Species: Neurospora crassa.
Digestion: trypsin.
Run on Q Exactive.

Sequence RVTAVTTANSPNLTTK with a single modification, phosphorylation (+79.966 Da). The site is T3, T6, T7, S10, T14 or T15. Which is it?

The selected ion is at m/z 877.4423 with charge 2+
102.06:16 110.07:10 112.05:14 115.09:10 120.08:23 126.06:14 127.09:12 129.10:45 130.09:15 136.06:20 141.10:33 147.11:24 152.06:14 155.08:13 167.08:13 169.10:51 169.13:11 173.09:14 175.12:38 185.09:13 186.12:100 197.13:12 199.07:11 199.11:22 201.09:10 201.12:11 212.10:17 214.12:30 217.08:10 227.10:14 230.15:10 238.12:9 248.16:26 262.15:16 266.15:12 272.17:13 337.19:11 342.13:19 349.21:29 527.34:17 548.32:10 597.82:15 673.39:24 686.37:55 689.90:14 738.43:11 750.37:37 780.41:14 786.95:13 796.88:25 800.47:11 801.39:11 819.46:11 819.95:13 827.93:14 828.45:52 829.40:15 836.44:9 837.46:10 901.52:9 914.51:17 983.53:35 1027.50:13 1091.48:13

Modification site S10, peptide RVTAVTTANS(+79.97)PNLTTK. The fragment evidence, b8 at 800.47 and b9 at 914.51, agrees with S10 but not with T7. Putting the modification on S10 matches b8 at 800.47 and b9 at 914.51; putting it on T6 does not. For y3 at 349.21 and y6 at 673.39, S10 gives a match and placement on T14 gives none.

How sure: 99%
Peaks accounted for:
147.11: y1 +K
248.16: y2 +T
349.21: y3 +T
673.39: y6 +PNL
527.34: b5
800.47: b8 +TTA
914.51: b9 +N
129.10: y1-H2O
130.09: y1-NH3
230.15: y2-H2O
983.53: b10-H3PO4
597.82: b12-H3PO4++
828.45: precursor-H3PO4++